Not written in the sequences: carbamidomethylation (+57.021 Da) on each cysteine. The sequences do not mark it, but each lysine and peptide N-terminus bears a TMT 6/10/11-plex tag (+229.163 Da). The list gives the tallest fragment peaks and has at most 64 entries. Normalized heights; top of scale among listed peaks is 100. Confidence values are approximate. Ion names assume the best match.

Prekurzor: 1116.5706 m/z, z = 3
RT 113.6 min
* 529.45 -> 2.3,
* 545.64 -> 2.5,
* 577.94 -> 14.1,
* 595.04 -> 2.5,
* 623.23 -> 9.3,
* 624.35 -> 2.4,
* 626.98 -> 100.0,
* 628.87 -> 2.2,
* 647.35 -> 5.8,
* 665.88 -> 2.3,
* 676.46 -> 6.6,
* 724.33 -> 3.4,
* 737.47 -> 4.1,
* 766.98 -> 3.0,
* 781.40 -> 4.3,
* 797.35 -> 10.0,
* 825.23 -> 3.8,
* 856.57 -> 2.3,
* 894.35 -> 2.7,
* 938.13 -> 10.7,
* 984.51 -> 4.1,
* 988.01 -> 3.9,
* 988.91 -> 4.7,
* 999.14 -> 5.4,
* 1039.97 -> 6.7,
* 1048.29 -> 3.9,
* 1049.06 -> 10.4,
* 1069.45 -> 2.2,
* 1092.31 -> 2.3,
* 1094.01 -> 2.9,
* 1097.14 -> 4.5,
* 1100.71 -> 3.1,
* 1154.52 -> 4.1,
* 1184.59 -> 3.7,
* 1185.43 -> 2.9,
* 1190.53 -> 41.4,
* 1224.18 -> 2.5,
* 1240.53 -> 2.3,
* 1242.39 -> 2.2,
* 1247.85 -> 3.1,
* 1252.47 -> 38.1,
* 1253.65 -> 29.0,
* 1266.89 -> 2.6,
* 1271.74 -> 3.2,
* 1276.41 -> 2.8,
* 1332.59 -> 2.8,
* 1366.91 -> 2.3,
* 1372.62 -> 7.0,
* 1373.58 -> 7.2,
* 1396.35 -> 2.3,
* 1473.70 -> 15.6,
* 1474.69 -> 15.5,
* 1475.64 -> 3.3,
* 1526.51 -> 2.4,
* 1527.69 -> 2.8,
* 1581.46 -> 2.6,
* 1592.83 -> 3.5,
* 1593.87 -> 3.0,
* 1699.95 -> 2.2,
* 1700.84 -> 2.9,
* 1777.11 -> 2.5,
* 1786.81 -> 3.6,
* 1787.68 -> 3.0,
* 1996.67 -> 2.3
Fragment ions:
* 647.35 = y4+
* 1252.47 = y9+
* 626.98 = y9++
* 781.40 = y12++ +PIV
* 938.13 = y15++ +PES
* 856.57 = b6+
* 984.51 = b7+ +Q
* 1372.62 = b11+
* 1473.70 = b12+ +T
* 1699.95 = b14+ +PE
* 1786.81 = b15+ +S
* 999.14 = b17++ +PI
* 1097.14 = b19++ +VP
* 797.35 = y5-NH3+
* 1154.52 = y9-H3PO4+
* 577.94 = y9-H3PO4++
* 1184.59 = b9-H2O+
* 1185.43 = b9-H2O+ M+1
* 1373.58 = b11+ M+1
* 1474.69 = b12+ M+1
* 1787.68 = b15+ M+1
Putative peptide: EAEALLQSMGLTPESPIVPPPM(+15.99)S(+79.97)PSSK
ID confidence: 85%
Other contenders: other 15%
Modified residues: oxidation on M22 and phosphorylation on S23 | Elemental formula: C138[13C]8H242N31[15N]2O49PS2 | Monoisotopic mass: 3346.6847 Da | Mass error: +1.6 ppm | Explained intensity: 56% | Cleavages seen: 10 of 26 | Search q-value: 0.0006 | Species: Homo sapiens | Observed mass: 3346.690 Da

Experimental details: Origin (species): Homo sapiens. The sample: strain: HEK293T; material: cells; extract: phosphopeptide enrichment (Fe-NTA); fraction: 1. Enzyme: trypsin. Note that the data were acquired on Orbitrap Fusion Lumos with CID fragmentation. Fragment m/z values are accurate only to about 0.5.